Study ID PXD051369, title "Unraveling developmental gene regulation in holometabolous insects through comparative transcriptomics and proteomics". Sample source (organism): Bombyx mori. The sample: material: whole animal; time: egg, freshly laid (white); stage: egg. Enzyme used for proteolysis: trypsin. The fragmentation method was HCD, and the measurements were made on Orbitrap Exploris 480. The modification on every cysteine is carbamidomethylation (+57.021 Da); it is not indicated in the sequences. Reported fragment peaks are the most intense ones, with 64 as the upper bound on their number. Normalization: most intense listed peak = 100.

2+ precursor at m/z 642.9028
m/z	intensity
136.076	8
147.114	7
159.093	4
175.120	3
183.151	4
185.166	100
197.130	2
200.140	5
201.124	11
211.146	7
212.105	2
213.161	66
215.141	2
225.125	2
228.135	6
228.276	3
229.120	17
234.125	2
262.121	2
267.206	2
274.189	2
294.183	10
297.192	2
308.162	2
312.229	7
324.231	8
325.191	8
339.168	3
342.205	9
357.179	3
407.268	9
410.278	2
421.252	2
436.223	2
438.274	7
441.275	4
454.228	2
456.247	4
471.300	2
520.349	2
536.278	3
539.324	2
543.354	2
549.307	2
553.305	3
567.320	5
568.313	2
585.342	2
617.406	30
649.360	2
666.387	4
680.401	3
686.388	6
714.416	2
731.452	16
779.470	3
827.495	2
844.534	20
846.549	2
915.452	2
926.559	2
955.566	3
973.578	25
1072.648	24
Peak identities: y1 = 147.114; y2 = 294.183; y3 = 407.268; y4 = 520.349; y5 = 617.406; y6 = 731.452; y7 = 844.534; y8 = 973.578; y9 = 1072.648; b2 = 213.161; b3 = 312.229; b4 = 441.275; y6-17 = 714.416; y8-18 = 955.566; a2 = 185.166; int(PL-28) = 183.151; int(IN-28) = 200.140; int(VE-28) = 201.124; int(PL) = 211.146; int(NP) = 212.105; int(IN) = 228.135; int(VE) = 229.120; int(PLL) = 324.231; int(INP) = 325.191; int(EIN-18) = 339.168; int(LVE) = 342.205; int(EIN) = 357.179; int(INPL) = 438.274; int(VEIN) = 456.247; int(PLLF) = 471.300
Best match: VLVEINPLLFK
Estimated confidence: confident
Mass error: +4.5 ppm
Intensity explained: 83%
Backbone bonds with an ion: 9 of 10
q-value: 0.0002
Protein match: Alpha-N-acetylglucosaminidase (A0A8R2HRE7)
Residues: 53-63
Observed mass: 1283.791 Da